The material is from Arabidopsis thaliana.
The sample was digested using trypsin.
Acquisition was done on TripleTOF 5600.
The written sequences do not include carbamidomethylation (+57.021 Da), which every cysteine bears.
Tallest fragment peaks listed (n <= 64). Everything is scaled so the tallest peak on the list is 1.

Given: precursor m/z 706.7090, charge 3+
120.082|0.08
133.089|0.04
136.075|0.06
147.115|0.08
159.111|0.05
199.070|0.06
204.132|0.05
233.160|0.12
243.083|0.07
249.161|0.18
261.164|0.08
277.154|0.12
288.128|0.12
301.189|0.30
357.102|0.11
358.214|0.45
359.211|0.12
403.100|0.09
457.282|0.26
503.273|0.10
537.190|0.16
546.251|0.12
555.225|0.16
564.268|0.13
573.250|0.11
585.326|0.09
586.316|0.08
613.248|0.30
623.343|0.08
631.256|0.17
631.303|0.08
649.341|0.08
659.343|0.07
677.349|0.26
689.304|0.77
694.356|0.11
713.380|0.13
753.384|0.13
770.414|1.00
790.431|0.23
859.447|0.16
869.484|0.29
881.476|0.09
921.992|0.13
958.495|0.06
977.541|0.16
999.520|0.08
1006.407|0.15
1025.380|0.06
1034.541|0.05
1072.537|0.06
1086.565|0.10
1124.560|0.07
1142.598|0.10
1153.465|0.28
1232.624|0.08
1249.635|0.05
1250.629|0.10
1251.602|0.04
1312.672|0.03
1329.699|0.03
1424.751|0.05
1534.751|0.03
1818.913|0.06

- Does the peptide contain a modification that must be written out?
  No modification to report.

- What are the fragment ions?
  147.12: y1
204.13: y2
301.19: y3
358.21: y4
457.28: y5
585.33: y6
770.41: y8
869.48: y9
1142.60: y12
277.15: b2
564.27: b5
677.35: b6
790.43: b7
1249.64: b12
753.38: y8-17
1124.56: y12-18
1424.75: y15-17
546.25: b5-18
659.34: b6-18
859.45: b8-18
249.16: a2
136.08: immonium Y

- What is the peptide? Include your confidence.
  YLTGEIISVGSEVGQQVGPGK
Chance of being right: 99%
Competing matches: none close

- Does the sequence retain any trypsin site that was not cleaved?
  No missed sites.

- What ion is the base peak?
  The ion y8 gives the peak at m/z 770.414; it corresponds to the last 8 residues (GQQVGPGK), charge 1+.

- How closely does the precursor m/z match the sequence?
  The error is +2.2 ppm relative to the theoretical m/z of 706.7074.

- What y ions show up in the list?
  y1, y2, y3, y4, y5, y6, y8, y9 and y12.